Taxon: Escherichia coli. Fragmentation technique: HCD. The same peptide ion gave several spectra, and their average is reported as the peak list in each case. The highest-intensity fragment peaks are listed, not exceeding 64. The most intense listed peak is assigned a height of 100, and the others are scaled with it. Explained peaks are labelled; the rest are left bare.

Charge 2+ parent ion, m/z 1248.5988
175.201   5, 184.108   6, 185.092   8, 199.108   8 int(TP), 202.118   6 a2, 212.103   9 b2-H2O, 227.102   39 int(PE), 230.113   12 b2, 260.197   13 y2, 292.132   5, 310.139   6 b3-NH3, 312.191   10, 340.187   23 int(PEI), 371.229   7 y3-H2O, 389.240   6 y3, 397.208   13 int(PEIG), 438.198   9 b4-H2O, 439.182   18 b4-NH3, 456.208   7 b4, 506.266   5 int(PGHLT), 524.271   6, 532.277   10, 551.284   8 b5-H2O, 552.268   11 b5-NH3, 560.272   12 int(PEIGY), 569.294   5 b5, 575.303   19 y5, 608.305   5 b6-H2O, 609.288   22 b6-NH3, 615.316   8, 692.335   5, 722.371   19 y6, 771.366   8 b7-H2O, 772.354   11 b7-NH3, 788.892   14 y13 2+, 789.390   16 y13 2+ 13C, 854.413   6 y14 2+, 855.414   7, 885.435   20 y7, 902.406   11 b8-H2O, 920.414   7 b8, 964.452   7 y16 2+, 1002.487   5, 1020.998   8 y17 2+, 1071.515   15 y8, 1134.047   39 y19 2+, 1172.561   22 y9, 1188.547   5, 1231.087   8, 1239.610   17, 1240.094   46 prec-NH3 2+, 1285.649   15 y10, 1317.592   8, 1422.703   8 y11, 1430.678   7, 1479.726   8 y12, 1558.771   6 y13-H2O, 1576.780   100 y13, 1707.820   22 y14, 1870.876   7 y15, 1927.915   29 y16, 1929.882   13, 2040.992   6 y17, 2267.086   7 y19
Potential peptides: {"QTPEIGYMPGHLTWYFGEELK": "firm, 99%"}
Elemental formula: C117H166N26O33S | Share of listed intensity explained: 84% | Source protein: Protein/nucleic acid deglycase 1 (hchA, P31658) | Protein's organism: Escherichia coli | Order not fixed by the main ion series: Q1-T2, P3-E4, G17-E18, L20-K21